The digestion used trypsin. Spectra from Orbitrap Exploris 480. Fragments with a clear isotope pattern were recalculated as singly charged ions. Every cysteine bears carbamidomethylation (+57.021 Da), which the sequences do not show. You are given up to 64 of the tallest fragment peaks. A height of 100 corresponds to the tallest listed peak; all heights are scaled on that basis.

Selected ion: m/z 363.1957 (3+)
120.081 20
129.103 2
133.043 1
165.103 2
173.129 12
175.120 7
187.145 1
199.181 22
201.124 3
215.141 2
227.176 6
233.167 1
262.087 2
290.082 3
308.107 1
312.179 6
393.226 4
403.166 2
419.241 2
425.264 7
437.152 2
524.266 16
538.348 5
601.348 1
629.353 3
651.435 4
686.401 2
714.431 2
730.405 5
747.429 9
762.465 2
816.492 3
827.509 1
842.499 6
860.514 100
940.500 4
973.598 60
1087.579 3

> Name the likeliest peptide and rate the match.
FCELLIHR - high, 99%

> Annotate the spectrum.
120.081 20 Imm-F
129.103 2 ?
133.043 1 Imm-C(cam)
165.103 2 ?
173.129 12 ?
175.120 7 y1
187.145 1 ?
199.181 22 ?
201.124 3 ?
215.141 2 ?
227.176 6 ?
233.167 1 ?
262.087 2 ?
290.082 3 ?
308.107 1 b2
312.179 6 y2
393.226 4 ?
403.166 2 ?
419.241 2 ?
425.264 7 y3
437.152 2 b3
524.266 16 ?
538.348 5 y4
601.348 1 ?
629.353 3 ?
651.435 4 y5
686.401 2 ?
714.431 2 ?
730.405 5 ?
747.429 9 ?
762.465 2 y6-H2O
816.492 3 ?
827.509 1 ?
842.499 6 ?
860.514 100 ?
940.500 4 y7
973.598 60 ?
1087.579 3 precursor

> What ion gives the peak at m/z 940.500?
m/z 940.500 corresponds to y7, i.e. the last 7 residues (CELLIHR), charge 1+.

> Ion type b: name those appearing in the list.
b2 and b3.

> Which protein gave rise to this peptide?
Ankyrin repeat and KH domain-containing protein 1 (ANKHD1, Q8IWZ3), residues 1307 to 1314.

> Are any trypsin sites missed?
No site was missed.